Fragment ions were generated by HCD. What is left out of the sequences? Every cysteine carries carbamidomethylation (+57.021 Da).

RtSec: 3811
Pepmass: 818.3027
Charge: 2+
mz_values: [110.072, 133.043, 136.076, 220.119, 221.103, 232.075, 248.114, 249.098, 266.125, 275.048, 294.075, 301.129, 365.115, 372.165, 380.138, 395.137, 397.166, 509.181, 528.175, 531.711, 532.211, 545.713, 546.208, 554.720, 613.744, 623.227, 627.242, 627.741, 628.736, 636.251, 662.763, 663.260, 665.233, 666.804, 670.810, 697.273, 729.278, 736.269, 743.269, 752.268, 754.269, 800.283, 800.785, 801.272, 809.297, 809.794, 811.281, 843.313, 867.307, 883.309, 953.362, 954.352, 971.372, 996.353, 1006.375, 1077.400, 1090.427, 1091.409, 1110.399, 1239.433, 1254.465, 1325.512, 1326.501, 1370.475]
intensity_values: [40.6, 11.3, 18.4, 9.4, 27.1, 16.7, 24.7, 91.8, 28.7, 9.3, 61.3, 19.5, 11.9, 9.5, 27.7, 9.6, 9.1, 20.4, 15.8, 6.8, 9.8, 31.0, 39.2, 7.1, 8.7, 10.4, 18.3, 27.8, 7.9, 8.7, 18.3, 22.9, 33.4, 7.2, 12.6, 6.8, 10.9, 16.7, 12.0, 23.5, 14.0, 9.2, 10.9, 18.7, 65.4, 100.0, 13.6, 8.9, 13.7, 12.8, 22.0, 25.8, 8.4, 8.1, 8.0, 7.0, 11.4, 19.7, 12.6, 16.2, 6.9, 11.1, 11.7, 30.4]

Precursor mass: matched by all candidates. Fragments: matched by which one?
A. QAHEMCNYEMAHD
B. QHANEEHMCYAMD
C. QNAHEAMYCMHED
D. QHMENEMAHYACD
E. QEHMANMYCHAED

Answer: D
Totals of matched b and y ions: 1 for A, 3 for B, 1 for C, 16 for D and 2 for E.

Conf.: 99%
Annotated peaks: immonium H (110.072) | immonium C(cam) (133.043) | immonium Y (136.076) | int AC (232.075) | b2-H2O (248.114) | b2-NH3 (249.098) | b2 (266.125) | y2 (294.075) | int HY (301.129) | y3 (365.115) | int AHY (372.165) | b3-NH3 (380.138) | int YAC (395.137) | b3 (397.166) | b4-NH3 (509.181) | y4 (528.175) | b9-H2O++ (545.713) | b9-NH3++ (546.208) | b9++ (554.720) | b5-NH3 (623.227) | b10-H2O++ (627.242) | b10-NH3++ (627.741) | b10++ (636.251) | b11-H2O++ (662.763) | b11-NH3++ (663.260) | y5 (665.233) | y6 (736.269) | b12-NH3++ (743.269) | b6-NH3 (752.268) | y12++ (754.269) | prec-H2O++ (809.297) | prec-NH3++ (809.794) | y7 (867.307) | b7-NH3 (883.309) | b8-H2O (953.362) | b8-NH3 (954.352) | b8 (971.372) | y8 (996.353) | b9-H2O (1090.427) | b9-NH3 (1091.409) | y9 (1110.399) | y10 (1239.433) | b10-NH3 (1254.465) | b11-NH3 (1325.512) | y11 (1370.475)